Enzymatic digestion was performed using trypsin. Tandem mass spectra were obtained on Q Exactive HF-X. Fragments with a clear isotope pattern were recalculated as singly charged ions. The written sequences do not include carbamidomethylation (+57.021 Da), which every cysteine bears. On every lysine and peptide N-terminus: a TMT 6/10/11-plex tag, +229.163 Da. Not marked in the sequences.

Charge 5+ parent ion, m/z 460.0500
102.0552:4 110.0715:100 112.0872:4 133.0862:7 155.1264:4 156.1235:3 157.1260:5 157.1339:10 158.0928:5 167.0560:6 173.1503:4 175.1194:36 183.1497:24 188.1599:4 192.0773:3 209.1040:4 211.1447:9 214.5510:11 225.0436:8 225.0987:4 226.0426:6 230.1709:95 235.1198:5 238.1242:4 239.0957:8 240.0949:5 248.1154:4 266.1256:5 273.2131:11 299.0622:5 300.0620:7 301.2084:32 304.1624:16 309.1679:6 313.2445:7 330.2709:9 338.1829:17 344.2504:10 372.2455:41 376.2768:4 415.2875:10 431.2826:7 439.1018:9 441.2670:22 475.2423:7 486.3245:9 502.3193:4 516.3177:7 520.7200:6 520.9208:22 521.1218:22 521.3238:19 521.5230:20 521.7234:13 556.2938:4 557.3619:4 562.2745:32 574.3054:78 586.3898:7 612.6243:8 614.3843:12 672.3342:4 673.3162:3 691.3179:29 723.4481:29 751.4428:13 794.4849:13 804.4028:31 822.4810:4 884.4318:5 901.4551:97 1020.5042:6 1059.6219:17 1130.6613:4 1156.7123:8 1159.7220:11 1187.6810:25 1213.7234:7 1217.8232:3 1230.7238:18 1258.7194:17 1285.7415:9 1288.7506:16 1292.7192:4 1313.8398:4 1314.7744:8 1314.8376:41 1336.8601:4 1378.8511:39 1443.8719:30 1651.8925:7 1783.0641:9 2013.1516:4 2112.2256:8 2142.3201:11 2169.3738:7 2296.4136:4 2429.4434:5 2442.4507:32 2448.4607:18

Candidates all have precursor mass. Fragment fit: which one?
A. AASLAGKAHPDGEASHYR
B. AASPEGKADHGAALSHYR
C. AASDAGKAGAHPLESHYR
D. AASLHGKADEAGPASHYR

C, AASDAGKAGAHPLESHYR.

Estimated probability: 99%
Fragment assignments:
imm(E) 102.0552
imm(H) 110.0715
imm(R-NH3) 112.0872
y1-NH3 158.0928
y1 175.1194
internal-PL-CO 183.1497
internal-AH 209.1040
internal-PL 211.1447
internal-SH 225.0987
cleaved tag 230.1709
internal-HP 235.1198
y3^2+ 238.1242
internal-GAH 266.1256
a1 273.2131
b1 301.2084
y2 338.1829
a2 344.2504
b2 372.2455
internal-GK 415.2875
a3 431.2826
b3-H2O 441.2670
y3 475.2423
internal-AGK 486.3245
b4-H2O 556.2938
internal-AGKA 557.3619
y4 562.2745
b4 574.3054
y5 691.3179
y6 804.4028
y7-NH3 884.4318
y7 901.4551
y8-H2O 1020.5042
b7 1059.6219
b8 1130.6613
b9 1187.6810
a10 1230.7238
b10 1258.7194
y13 1651.8925